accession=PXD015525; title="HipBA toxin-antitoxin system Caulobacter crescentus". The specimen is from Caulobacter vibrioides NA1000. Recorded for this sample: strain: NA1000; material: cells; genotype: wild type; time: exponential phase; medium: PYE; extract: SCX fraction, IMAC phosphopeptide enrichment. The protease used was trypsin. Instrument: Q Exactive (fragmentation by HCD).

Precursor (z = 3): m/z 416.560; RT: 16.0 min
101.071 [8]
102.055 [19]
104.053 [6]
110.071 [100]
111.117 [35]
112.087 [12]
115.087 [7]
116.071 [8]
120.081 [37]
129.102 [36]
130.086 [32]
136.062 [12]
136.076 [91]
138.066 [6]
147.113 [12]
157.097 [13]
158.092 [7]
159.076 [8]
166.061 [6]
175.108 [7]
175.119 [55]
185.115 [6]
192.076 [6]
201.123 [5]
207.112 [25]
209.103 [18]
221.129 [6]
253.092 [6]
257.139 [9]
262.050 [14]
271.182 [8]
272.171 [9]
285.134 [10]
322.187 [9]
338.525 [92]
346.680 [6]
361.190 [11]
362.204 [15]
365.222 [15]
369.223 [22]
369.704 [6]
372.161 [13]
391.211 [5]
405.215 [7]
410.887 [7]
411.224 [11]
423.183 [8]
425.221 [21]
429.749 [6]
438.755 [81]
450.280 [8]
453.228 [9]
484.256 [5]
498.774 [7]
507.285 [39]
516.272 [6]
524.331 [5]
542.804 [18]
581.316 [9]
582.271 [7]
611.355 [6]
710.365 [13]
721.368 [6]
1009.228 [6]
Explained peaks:
y1: 175.119
y4²⁺: 271.182
y6²⁺: 365.222
y7²⁺: 438.755
y8²⁺: 507.285
y8³⁺: 338.525
y9²⁺: 542.804
y9³⁺: 362.204
y1-NH3: 158.092
y4-NH3: 524.331
y7-H2O²⁺: 429.749
y8-NH3²⁺: 498.774
a2: 207.112
precursor-NH3³⁺: 410.887
int AH: 209.103
int HF-CO: 257.139
int HF: 285.134
Imm-H: 110.071
Imm-R-NH3: 112.087
Imm-F: 120.081
Imm-Y: 136.076
Candidate: YAHFTSPIRR [high, 99%]
Modifications: none
Elemental formula: C57H86N18O14
Monoisotopic mass: 1246.6571 Da
Share of listed intensity explained: 59%
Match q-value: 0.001
Protein match: Ribonuclease R (rnr, A0A0H3CAS2)
Position in protein: 567-576
Species: Caulobacter vibrioides
Residues the ladder does not order: T5-S6, P7-R9